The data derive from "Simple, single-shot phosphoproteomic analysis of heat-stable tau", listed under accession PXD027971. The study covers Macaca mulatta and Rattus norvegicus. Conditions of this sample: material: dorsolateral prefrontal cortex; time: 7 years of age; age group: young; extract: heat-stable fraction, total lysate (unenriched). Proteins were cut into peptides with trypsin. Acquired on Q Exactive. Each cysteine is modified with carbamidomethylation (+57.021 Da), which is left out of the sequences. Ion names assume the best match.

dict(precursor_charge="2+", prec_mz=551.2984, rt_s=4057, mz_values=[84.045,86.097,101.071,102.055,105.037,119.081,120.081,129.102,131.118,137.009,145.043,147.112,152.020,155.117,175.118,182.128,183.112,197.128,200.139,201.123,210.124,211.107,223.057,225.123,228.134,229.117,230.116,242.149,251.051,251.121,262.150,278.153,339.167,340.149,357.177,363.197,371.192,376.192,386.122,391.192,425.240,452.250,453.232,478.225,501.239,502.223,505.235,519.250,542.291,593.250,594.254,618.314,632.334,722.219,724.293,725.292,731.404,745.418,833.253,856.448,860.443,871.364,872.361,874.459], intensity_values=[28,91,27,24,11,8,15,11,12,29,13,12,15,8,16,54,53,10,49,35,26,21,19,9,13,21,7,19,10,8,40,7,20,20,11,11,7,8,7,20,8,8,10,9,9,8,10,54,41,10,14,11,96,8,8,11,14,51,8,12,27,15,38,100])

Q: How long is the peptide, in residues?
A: Residue count: 9.

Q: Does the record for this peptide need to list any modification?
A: The answer is no.

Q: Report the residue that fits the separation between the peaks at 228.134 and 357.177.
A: The gap comes to 129.043. The residue that fits is glutamate (E), residue mass 129.043.

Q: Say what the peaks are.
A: y1 (175.12), y2 (262.15), y3 (391.19), y4 (519.25), y5 (632.33), y6 (745.42), y7 (874.46), b2 (228.13), b3 (357.18), y4-H2O (501.24), y4-NH3 (502.22), y4-H2O 2+ (251.12), y7-H2O (856.45), b2-H2O (210.12), b2-NH3 (211.11), b3-H2O (339.17), b3-NH3 (340.15), b4-H2O (452.25), b4-NH3 (453.23), a1 (101.07), a2 (200.14), parent-H2O 2+ (542.29), int. LQ (242.15), int. LQE (371.19), imm. E-H2O (84.05), imm. L/I (86.10), imm. E (102.06)

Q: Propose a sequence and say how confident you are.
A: QVEILQESR
Est. probability: 0.99
Close rivals: none found
Probable second peptide in the scan: VEFMDDTSR, charge 2, m/z 550.24; its peaks: b2 (229.12), y3 (363.20), y4 (478.23), y5 (593.25), y6 (724.29), y7 (871.36)